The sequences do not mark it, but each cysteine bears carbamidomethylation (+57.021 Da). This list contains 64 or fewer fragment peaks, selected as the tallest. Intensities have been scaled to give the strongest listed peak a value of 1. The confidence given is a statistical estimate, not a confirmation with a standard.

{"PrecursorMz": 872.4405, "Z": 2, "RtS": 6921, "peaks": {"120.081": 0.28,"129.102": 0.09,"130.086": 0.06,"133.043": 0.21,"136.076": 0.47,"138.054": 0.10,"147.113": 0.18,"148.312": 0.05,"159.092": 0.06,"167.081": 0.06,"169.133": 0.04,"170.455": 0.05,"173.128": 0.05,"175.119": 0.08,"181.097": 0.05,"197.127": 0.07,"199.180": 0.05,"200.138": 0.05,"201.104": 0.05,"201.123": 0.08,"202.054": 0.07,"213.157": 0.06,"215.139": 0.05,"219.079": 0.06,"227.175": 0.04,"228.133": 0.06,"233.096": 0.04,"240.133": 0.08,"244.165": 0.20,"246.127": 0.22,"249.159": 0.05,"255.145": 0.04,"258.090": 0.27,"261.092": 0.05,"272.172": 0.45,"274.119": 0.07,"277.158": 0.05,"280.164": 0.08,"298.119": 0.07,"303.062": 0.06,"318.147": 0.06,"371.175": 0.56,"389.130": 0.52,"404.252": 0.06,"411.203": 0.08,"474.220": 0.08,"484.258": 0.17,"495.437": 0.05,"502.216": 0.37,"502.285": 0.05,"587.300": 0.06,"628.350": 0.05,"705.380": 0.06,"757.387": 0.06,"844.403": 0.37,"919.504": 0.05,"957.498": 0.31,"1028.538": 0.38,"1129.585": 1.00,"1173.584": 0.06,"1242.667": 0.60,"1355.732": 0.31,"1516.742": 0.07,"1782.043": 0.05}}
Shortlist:
1. MPCLITALSELNEPR - 99%
Molecular formula: C74H126N20O24S2
Mass error: -1.8 ppm
Explained intensity: 61%
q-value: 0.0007
Precursor neutral mass: 1742.866 Da
Order not fixed by the main ion series: M1-C3, L8-S9, E10-E13
Interpreted peaks: 133.043 -> Imm-C(cam), 173.128 -> internal LS-CO, 175.119 -> y1, 197.127 -> internal IT-H2O, 199.180 -> internal LI-CO, 200.138 -> internal LN-CO, 201.104 -> a2, 201.123 -> internal LS, 215.139 -> internal IT, 227.175 -> internal LI, 228.133 -> internal LN, 246.127 -> internal CL-CO, 255.145 -> y2-NH3, 258.090 -> internal PC, 272.172 -> y2, 274.119 -> internal CL, 371.175 -> internal PCL, 389.130 -> b3, 474.220 -> a4, 484.258 -> internal PCLI, 502.216 -> b4, 757.387 -> y6, 957.498 -> y8, 1028.538 -> y9, 1129.585 -> y10, 1242.667 -> y11

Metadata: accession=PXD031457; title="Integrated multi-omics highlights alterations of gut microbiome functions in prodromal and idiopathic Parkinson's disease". Conditions of this sample: organism: human gut metagenome; material: feces. enzyme=trypsin. MS/MS acquired on Q Exactive HF.